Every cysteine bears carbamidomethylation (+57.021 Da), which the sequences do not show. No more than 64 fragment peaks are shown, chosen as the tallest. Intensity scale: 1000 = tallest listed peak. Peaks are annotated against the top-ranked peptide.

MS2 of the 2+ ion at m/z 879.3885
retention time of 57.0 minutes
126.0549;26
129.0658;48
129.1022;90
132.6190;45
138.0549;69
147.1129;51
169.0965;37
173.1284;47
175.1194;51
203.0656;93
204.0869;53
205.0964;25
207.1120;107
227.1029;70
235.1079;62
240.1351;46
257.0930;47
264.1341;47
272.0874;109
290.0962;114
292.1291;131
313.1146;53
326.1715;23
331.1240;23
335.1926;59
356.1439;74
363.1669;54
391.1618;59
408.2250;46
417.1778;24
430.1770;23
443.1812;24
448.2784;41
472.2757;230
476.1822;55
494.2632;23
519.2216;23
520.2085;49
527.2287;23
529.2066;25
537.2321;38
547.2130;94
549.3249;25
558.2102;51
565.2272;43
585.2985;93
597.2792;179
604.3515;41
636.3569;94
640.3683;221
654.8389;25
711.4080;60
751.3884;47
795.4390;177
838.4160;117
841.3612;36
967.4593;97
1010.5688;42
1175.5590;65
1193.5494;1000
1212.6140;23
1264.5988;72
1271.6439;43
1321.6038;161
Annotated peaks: y1+ (147.1129), y3+ (335.1926), y4+ (448.2784), y5+ (549.3249), y6+ (636.3569), y7+ (751.3884), y8+ (838.4160), y9+ (967.4593), y11+ (1193.5494), y11++ (597.2792), y12+ (1264.5988), y13+ (1321.6038), b2+ (203.0656), b3+ (290.0962), b6+ (565.2272), y1-H2O+ (129.1022), y11-H2O+ (1175.5590), b3-H2O+ (272.0874), b5-H2O+ (476.1822), b6-H2O+ (547.2130), a6+ (537.2321), GA internal (129.0658), AP internal (169.0965), FG internal (205.0964), SF-CO internal (207.1120), PE internal (227.1029), SF internal (235.1079), SFG internal (292.1291), PEE internal (356.1439), SFGA internal (363.1669), PEES internal (443.1812)
Call: SDSFGAPEESDSTLSTK
How sure: 99%
Formula: C72H112N18O33 | Theoretical neutral mass: 1756.7639 Da | Error: -0.8 ppm | Explained intensity: 64% | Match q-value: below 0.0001 | Protein match: NAC-alpha domain-containing protein 1 (Nacad, Q5SWP3) | Species: Mus musculus | Observed mass: 1756.762 Da

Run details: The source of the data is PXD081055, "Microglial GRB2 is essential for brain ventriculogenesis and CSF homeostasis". Sample: Mus musculus. The sample: material: whole brain; genotype: wild type (Grb2 fl/fl control). The protease used was trypsin. Run on Q Exactive Plus, fragmented with HCD.